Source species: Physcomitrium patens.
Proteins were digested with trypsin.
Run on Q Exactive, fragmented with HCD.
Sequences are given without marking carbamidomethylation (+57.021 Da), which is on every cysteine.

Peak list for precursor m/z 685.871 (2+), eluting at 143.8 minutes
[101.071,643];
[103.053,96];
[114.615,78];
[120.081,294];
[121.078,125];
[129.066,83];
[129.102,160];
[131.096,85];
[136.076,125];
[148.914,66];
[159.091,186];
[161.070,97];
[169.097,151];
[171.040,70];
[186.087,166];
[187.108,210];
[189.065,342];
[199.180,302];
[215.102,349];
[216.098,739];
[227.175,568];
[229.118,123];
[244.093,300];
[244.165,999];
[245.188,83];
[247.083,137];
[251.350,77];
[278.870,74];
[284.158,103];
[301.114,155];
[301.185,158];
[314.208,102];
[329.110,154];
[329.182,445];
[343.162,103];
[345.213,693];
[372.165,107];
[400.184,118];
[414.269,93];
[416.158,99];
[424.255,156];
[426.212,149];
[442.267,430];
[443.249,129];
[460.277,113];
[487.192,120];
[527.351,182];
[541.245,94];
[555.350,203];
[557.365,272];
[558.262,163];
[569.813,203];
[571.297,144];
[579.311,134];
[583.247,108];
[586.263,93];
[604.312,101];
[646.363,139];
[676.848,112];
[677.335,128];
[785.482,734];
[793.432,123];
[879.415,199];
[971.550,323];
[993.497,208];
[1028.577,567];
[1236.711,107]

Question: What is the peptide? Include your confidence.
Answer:
- VDQGWVEVITPK - firm, 99%

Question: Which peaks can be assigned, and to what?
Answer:
imm(Q)	101.071
y1-18	129.102
imm(W)	159.091
a2	187.108
b2	215.102
y2	244.165
DQG internal	301.114
VIT internal	314.208
b3	343.162
y3	345.213
QGW internal	372.165
b4	400.184
EVIT internal	443.249
DQGW internal	487.192
y5	557.365
y10-18(2+)	569.813
b5	586.263
y7	785.482
y8	971.550
y9	1028.577

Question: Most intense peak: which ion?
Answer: Assignment for m/z 244.165: y2, i.e. the last 2 residues (PK), charge 1+.

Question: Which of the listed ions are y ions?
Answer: y2, y3, y5, y7, y8 and y9.